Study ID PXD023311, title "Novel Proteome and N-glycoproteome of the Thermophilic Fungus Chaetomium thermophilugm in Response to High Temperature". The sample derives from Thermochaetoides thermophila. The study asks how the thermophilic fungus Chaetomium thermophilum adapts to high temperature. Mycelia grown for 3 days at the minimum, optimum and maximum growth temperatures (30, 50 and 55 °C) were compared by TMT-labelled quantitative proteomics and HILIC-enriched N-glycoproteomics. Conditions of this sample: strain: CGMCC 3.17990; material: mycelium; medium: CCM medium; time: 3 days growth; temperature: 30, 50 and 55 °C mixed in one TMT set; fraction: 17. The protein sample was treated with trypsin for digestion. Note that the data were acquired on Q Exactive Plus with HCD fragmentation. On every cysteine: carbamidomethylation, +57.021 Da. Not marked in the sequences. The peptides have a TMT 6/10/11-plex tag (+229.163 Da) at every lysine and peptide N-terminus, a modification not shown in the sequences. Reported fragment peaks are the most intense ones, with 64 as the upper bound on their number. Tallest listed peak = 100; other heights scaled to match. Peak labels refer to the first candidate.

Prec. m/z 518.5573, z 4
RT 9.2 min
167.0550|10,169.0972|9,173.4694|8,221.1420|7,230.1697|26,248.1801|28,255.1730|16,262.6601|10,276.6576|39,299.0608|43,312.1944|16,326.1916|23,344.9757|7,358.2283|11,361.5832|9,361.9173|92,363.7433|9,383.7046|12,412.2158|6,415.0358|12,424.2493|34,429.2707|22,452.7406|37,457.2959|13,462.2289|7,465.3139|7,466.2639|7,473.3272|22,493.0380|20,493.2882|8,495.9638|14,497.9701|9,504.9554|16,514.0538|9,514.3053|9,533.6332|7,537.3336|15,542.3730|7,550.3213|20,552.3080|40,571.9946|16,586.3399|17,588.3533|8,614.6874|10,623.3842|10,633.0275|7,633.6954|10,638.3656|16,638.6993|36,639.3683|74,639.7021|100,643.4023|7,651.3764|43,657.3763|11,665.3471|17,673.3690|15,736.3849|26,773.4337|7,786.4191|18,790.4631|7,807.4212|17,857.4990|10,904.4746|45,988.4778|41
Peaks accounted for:
361.9173 y5(3+)
639.3683 b4-H2O
988.4778 b7
230.1697 intact tag
429.2707 y7(3+)
473.3272 y2
786.4191 b5
586.3399 b3
673.3690 b8(2+)
495.9638 y9(3+)
457.2959 b2
657.3763 b4
358.2283 b1
857.4990 y11(2+)
514.3053 precursor-NH3(4+)
514.0538 precursor-H2O(4+)
363.7433 y4(2+)
643.4023 y7(2+)
533.6332 b10(3+)
542.3730 y5(2+)
Potential peptides:
* QVEAESDKPRPK (99%)
PTMs: only the fixed ones
Calculated monoisotopic mass: 2070.2042 Da
Precursor mass error: -2.0 ppm
Share of listed intensity explained: 34%
Bonds covered: 8 of 11
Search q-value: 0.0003
From protein: RNA polymerase II transcriptional coactivator-like protein (CTHT_0051160, G0SDB3)
Residues: 7-18
Protein's organism: Chaetomium thermophilum